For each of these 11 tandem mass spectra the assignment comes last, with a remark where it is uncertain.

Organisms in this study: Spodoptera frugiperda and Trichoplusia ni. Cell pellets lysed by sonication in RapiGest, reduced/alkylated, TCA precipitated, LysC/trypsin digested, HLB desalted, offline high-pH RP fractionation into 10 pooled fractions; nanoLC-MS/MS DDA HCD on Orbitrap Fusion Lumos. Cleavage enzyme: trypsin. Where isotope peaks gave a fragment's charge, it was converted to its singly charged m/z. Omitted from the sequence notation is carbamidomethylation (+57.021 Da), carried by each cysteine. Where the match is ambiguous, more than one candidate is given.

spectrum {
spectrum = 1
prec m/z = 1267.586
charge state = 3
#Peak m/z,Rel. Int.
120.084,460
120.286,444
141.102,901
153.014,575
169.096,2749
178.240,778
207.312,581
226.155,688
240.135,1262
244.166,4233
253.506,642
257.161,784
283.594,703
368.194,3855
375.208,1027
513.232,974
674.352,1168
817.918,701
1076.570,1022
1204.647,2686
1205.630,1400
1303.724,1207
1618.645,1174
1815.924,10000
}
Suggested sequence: AMAGGDEAAGGEAGADSAEPAAQPATDQVQFAALGELMPK
Estimated probability: 60%
Runners-up: something unlisted (40%)
Ions assigned: internal PA-CO = 141.102; internal PA = 169.096; y2-H2O = 226.155; internal PAA = 240.135; y2 = 244.166; internal PAAQ = 368.194; y3 = 375.208; internal PATDQ = 513.232; y6 = 674.352; y10 = 1076.570; y11 = 1204.647; y12 = 1303.724; b19 = 1618.645; y17 = 1815.924

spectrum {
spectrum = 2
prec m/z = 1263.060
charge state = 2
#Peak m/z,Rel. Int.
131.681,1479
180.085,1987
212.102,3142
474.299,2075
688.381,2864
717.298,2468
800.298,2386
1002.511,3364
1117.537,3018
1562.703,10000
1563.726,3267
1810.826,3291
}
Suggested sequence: NPETSGMFVSGWDDADQDVDIVK
Estimated probability: 80%
Runners-up: NPETSGMFVSGWDDADQDVEVVK (10%)
Ions assigned for the first candidate: b2 = 212.102; y4 = 474.299; y6 = 688.381; b7 = 717.298; y9 = 1002.511; y10 = 1117.537; y14 = 1562.703

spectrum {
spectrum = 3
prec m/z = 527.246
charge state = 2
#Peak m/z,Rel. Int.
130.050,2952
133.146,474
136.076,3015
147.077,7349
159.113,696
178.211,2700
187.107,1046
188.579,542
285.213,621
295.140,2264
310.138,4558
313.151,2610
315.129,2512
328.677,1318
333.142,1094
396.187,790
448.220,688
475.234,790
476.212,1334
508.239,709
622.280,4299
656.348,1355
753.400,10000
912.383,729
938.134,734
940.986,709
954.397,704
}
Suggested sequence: VSSSAPSQYQ
Estimated probability: 90%
Mods: none
Ions assigned: y1-NH3 = 130.050; immonium Y = 136.076; y1 = 147.077; a2 = 159.113; b2 = 187.107; internal PSQ-H2O = 295.140; y2 = 310.138; internal PSQ = 313.151; internal SSSA = 333.142; internal PSQY = 476.212; y5 = 622.280

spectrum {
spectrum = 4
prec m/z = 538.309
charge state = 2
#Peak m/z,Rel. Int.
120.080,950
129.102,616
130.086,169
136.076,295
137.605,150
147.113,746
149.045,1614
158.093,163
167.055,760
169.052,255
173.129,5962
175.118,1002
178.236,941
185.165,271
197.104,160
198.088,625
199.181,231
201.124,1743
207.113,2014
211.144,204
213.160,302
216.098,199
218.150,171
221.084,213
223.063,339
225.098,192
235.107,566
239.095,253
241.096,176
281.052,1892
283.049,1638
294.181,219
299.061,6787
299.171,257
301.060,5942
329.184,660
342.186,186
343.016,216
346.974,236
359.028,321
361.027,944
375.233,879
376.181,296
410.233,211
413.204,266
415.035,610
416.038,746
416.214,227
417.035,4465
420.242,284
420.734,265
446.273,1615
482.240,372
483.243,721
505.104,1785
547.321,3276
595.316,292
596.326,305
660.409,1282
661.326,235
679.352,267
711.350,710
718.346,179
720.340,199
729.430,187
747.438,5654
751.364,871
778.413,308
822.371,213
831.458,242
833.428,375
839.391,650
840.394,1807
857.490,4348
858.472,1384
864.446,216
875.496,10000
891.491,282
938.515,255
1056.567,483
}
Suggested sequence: TVQSLTASLR
Estimated probability: 99%
Mods: none
Ions assigned: y1-NH3 = 158.093; a2 = 173.129; y1 = 175.118; internal QS-H2O = 198.088; b2 = 201.124; internal QS = 216.098; b3 = 329.184; y3 = 375.233; b4 = 416.214; y4 = 446.273; y5 = 547.321; y6 = 660.409; y7-H2O = 729.430; y7 = 747.438; y8-H2O = 857.490; y8-NH3 = 858.472; y8 = 875.496

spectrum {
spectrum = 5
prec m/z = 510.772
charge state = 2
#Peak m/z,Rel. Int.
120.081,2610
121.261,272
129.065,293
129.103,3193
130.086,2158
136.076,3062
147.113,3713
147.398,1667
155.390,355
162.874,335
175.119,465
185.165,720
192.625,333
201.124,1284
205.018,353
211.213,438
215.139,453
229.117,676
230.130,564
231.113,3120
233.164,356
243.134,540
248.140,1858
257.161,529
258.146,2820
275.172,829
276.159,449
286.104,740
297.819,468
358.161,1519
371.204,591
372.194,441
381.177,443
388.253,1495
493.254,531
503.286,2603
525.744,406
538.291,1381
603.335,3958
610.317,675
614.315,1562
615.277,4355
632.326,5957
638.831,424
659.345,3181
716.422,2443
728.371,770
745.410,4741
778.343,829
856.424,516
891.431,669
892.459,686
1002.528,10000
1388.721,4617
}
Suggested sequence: no confident match

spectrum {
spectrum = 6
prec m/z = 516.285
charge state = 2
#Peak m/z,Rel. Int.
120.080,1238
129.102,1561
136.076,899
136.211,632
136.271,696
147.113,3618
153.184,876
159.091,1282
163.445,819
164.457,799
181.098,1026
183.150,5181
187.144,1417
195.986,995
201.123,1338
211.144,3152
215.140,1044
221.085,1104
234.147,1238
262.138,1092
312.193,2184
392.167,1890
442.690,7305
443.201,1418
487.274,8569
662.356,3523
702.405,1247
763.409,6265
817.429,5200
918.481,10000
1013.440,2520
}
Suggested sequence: ITDLDVIDK
Estimated probability: 90%
Mods: none
Ions assigned: y1-H2O = 129.102; y1 = 147.113; a2 = 187.144; b2 = 215.140; y2 = 262.138; y6 = 702.405; y7 = 817.429; y8 = 918.481

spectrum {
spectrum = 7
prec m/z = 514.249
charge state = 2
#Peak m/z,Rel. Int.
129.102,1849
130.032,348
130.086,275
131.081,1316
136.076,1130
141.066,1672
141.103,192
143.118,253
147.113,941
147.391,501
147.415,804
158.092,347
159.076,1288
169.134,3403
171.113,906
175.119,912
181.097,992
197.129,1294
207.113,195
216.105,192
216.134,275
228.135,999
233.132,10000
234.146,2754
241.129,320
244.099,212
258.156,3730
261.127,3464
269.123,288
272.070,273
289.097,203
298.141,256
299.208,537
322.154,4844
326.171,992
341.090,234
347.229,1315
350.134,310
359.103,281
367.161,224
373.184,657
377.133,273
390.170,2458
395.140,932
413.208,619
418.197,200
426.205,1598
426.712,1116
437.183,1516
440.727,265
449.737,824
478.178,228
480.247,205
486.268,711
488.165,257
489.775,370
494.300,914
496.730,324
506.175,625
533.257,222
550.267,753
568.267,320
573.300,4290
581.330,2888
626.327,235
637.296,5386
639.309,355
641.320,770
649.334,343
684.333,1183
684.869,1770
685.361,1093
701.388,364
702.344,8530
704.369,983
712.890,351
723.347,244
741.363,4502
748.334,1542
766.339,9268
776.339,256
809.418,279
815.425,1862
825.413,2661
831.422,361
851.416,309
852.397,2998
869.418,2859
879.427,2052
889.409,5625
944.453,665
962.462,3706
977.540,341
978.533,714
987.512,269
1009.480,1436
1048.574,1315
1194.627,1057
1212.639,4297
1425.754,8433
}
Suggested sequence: GTQCSFISK
Estimated probability: 99%
Mods: only the fixed ones
Ions assigned: y1-H2O = 129.102; y1-NH3 = 130.086; a2 = 131.081; b2-H2O = 141.066; y1 = 147.113; b2 = 159.076; y2-H2O = 216.134; y2 = 234.146; b3-H2O = 269.123; y3 = 347.229; y7-H2O²⁺ = 426.205; y4 = 494.300; y5 = 581.330; y6-H2O = 723.347; y6 = 741.363; b7-H2O = 776.339; y7-H2O = 851.416; y7-NH3 = 852.397; y7 = 869.418

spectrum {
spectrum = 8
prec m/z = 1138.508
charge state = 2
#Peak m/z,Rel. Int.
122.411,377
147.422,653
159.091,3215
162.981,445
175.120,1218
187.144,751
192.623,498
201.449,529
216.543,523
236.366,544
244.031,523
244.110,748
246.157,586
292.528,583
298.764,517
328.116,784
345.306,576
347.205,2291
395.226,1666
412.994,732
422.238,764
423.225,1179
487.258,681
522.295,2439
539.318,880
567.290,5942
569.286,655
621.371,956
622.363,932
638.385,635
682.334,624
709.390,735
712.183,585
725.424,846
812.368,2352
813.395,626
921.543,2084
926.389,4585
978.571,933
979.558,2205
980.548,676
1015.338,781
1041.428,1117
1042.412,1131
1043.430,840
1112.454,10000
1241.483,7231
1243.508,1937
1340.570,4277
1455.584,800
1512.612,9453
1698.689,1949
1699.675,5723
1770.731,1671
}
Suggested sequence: GFSPWSSWSSCSRRCTTAR
Estimated probability: 60%
Runners-up: something unlisted (40%)
Ions assigned: immonium W = 159.091; y1 = 175.120; y2 = 246.157; y3 = 347.205; b13 = 1512.612

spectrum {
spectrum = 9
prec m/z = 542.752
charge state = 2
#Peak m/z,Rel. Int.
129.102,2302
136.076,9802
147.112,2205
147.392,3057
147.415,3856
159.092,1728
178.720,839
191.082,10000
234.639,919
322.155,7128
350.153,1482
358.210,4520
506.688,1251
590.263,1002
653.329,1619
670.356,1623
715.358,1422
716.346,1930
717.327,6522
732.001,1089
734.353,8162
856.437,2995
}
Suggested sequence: none found

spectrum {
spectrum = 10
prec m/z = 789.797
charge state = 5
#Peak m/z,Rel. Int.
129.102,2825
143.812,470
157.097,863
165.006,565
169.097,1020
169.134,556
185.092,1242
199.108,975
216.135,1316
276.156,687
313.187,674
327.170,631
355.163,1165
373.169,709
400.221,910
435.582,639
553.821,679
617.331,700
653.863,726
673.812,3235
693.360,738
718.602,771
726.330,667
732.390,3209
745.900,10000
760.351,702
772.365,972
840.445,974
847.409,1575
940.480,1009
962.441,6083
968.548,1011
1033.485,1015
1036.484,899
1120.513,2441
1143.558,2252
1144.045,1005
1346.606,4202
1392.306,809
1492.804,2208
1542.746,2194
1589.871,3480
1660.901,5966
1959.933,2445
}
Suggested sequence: SPSKPTELKPAPAADVAPTQSDSKPVPESANDSQLQEK
Estimated probability: 90%
Mods: none
Ions assigned: y1-H2O = 129.102; a2 = 157.097; internal PA = 169.097; b2 = 185.092; internal PT = 199.108; internal SK = 216.135; y2 = 276.156; internal PSK = 313.187; internal PTQ = 327.170; internal PAAD = 355.163; b4 = 400.221; b13³⁺ = 435.582; y6 = 732.390; b15²⁺ = 745.900; b8 = 840.445; y7 = 847.409; b9 = 968.548; b34³⁺ = 1143.558; b16 = 1589.871; b17 = 1660.901

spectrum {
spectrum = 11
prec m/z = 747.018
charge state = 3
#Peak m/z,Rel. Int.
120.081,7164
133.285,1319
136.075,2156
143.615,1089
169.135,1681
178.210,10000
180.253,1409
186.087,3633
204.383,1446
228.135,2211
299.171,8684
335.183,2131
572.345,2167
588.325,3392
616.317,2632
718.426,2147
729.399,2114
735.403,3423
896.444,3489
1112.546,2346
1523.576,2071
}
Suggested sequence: not identified